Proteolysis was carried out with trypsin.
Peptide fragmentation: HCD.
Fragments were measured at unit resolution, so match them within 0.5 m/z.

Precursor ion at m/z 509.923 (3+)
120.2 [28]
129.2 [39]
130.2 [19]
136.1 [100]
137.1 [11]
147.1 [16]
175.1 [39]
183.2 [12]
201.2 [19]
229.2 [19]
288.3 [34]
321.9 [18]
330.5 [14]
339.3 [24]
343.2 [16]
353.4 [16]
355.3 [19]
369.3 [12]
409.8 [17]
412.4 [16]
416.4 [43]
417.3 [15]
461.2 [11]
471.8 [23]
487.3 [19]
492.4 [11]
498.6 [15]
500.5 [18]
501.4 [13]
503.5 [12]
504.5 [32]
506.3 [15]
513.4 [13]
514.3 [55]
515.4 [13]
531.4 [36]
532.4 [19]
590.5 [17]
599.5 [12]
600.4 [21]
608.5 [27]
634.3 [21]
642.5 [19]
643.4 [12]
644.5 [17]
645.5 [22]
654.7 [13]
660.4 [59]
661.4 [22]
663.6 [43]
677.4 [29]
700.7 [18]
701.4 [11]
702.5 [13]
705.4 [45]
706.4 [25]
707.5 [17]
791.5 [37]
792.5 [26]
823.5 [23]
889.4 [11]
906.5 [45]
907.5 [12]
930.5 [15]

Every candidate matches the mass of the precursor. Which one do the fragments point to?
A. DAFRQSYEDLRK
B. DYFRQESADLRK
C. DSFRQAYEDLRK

Best fit: C
A count of matched b and y ions gives 10 for A, 6 for B and 12 for C.

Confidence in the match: 99%
Fragment annotation:
* 120.2 = immonium F
* 129.2 = y1-H2O
* 136.1 = immonium Y
* 147.1 = y1
* 175.1 = a2
* 353.4 = b6 2+
* 412.4 = y6 2+
* 416.4 = y3
* 417.3 = y3 M+1
* 506.3 = b4
* 513.4 = y4-H2O
* 514.3 = y4-NH3
* 515.4 = y4-NH3 M+1
* 531.4 = y4
* 634.3 = b5
* 642.5 = y5-H2O
* 660.4 = y5
* 661.4 = y5 M+1
* 663.6 = y10 2+
* 705.4 = b6
* 706.4 = b6 M+1
* 823.5 = y6